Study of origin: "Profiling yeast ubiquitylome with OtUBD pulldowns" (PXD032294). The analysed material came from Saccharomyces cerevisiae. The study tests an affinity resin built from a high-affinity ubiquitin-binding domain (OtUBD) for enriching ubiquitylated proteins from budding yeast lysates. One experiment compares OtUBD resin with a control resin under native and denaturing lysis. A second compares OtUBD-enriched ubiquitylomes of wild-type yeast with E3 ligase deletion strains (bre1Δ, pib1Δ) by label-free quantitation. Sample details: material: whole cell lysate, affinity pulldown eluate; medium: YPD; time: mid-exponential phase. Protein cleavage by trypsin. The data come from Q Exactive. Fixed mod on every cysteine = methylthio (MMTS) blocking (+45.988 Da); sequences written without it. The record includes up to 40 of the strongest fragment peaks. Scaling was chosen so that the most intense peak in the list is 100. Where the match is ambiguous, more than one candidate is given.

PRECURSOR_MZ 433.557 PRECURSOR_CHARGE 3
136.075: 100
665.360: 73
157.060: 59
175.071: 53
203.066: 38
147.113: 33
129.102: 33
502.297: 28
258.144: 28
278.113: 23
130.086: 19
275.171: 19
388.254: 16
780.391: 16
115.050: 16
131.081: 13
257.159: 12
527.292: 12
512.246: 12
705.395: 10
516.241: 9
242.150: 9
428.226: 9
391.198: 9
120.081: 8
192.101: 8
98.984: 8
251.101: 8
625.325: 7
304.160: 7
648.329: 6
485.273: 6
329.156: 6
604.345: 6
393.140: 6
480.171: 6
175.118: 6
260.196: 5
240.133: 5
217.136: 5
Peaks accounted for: y1 (175.118) | y4 (512.246) | y5 (625.325) | b3 (329.156) | b4 (428.226) | b5 (527.292) | y5-H2O(2+) (304.160) | imm(Y) (136.075)
Proposed peptide: RGDVVM[Oxidation]IYSSR, probability 0.99
PTMs: oxidation on M6 | Chemical formula: C54H91N17O18S | Monoisotopic mass: 1297.6449 Da | Share of listed intensity explained: 21% | Protein match: L-2-aminoadipate reductase (LYS2, P07702) | Taxon: Saccharomyces cerevisiae | Neutral mass: 1297.649 Da | Order not fixed by the main ion series: R1-D3, Y8-S10